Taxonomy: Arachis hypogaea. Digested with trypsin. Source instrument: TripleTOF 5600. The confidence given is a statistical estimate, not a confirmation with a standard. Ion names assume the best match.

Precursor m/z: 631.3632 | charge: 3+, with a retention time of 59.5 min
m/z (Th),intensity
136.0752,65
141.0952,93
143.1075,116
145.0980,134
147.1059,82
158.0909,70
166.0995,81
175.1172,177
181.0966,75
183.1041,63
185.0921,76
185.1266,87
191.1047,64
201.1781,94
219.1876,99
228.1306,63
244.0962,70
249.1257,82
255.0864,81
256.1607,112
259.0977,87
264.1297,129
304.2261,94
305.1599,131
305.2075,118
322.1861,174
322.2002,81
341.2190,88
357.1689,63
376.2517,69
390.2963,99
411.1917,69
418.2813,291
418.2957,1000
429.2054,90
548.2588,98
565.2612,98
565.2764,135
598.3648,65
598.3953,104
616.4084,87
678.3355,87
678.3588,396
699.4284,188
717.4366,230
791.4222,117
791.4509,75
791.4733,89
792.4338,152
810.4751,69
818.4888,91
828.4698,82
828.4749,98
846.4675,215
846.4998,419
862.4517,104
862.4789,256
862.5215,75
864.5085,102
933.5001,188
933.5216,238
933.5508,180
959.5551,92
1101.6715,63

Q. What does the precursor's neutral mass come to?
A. Using (m/z − 1.00728) × 3, the mass is 1891.068 Da.

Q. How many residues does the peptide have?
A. 14 residues in total.

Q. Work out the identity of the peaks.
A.
mz,ion
175.1172,y1
322.1861,y2
565.2764,y4
678.3588,y5
791.4509,y6
862.4789,y7
933.5216,y8
418.2957,b1
616.4084,b3
717.4366,b4
846.4998,b5
959.5551,b6
158.0909,y1-NH3
305.1599,y2-NH3
598.3953,b3-H2O
699.4284,b4-H2O
828.4749,b5-H2O
390.2963,a1
818.4888,a5
341.2190,internal IIN

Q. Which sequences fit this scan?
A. [iTRAQ8plex]-LPTTEIAAIINEFR (99%)